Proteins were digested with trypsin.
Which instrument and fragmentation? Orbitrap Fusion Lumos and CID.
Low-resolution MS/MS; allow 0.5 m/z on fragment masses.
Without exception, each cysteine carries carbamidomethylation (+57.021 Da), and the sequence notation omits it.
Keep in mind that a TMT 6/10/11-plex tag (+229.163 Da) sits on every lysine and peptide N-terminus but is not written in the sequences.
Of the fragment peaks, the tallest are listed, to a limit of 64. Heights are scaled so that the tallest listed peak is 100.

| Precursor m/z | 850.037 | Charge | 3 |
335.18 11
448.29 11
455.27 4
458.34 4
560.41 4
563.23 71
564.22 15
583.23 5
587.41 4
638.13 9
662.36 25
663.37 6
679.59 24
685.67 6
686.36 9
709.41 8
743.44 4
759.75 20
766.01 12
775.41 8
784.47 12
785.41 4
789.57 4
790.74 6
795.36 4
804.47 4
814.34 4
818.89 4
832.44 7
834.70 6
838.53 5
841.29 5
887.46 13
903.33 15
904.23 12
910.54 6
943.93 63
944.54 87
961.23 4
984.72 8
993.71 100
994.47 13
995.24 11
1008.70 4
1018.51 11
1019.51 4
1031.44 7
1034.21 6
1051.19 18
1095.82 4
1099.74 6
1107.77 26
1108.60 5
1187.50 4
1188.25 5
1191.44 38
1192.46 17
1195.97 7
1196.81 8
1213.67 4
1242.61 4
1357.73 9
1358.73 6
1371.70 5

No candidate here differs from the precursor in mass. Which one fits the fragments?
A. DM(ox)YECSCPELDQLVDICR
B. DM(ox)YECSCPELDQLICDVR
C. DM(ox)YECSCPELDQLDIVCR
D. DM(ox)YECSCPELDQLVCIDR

A fits best.

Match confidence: secure, 99%
Interpreted peaks: y2 at 335.18 | y3 at 448.29 | y4 at 563.23 | y4 M+1 at 564.22 | y5 at 662.36 | y5 M+1 at 663.37 | y11++ at 679.59 | b9++ at 709.41 | y12++ at 759.75 | b10++ at 766.01 | y6 at 775.41 | b4 at 784.47 | b4 M+1 at 785.41 | b11-H2O++ at 814.34 | b12++ at 887.46 | b13++ at 943.93 | b14++ at 993.71 | y8 at 1018.51 | y8 M+1 at 1019.51 | b6 at 1031.44 | b15++ at 1051.19 | b16++ at 1107.77 | b17++ at 1187.50 | b7 at 1191.44 | b7 M+1 at 1192.46 | y10-H2O at 1242.61 | y11 at 1357.73 | y11 M+1 at 1358.73